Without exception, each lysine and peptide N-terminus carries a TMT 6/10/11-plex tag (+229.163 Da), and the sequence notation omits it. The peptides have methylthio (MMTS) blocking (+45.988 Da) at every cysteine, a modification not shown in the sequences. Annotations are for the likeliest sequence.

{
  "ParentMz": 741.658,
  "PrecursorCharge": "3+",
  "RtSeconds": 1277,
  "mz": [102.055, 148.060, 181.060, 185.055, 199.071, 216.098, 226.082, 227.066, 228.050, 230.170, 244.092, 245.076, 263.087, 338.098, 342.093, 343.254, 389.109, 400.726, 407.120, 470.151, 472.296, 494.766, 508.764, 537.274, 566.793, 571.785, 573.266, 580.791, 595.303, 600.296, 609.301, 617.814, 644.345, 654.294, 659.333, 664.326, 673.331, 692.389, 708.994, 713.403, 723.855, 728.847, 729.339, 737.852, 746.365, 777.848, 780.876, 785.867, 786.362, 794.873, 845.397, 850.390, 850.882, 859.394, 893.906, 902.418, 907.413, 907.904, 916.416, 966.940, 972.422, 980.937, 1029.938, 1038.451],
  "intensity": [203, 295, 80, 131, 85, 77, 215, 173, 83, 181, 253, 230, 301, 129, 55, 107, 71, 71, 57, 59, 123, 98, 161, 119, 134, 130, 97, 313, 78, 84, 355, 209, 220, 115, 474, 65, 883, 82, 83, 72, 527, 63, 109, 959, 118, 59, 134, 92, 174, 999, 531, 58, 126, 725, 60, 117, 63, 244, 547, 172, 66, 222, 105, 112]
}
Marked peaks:
  102.055 immonium E
  148.060 y1
  216.098 int EN-CO
  226.082 int EN-H2O
  230.170 cleaved tag
  244.092 int EN
  245.076 y2-H2O
  263.087 y2
  343.254 b1
  400.726 b5^2
  472.296 b2
  508.764 b7^2
  537.274 b8^2
  571.785 b9-H2O^2
  580.791 b9^2
  600.296 b10-H2O^2
  609.301 b10^2
  644.345 b4
  664.326 b11-H2O^2
  673.331 b11^2
  728.847 b12-H2O^2
  729.339 b12-NH3^2
  737.852 b12^2
  785.867 b13-H2O^2
  786.362 b13-NH3^2
  794.873 b13^2
  850.390 b14-H2O^2
  850.882 b14-NH3^2
  859.394 b14^2
  907.413 b15-H2O^2
  907.904 b15-NH3^2
  916.416 b15^2
  972.422 b16-NH3^2
  980.937 b16^2
  1029.938 b17-NH3^2
  1038.451 b17^2
Candidate sequences:
1. LEGDRSEGSGQENENEDE | 99%
Monoisotopic mass: 2221.9410 Da; Explained intensity: 69%; Bonds covered: 15 of 17; Protein match: DDB1- and CUL4-associated factor 6 (Dcaf6, Q9DC22); Residues: 858-875; Specificity: one end was not made by the enzyme; Order taken from the database: G3-D4, S6-E7

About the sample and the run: Sample organism: Mus musculus. Sample conditions: strain: C57BL/6J; material: quadriceps muscle; extract: TiO2 phosphopeptide enrichment (acetyl-lysine flow-through); sex: male; mixed groups: young, aged, aged + Corylin, pooled reference. The protease here was trypsin. The peptides were measured on Orbitrap Fusion Lumos.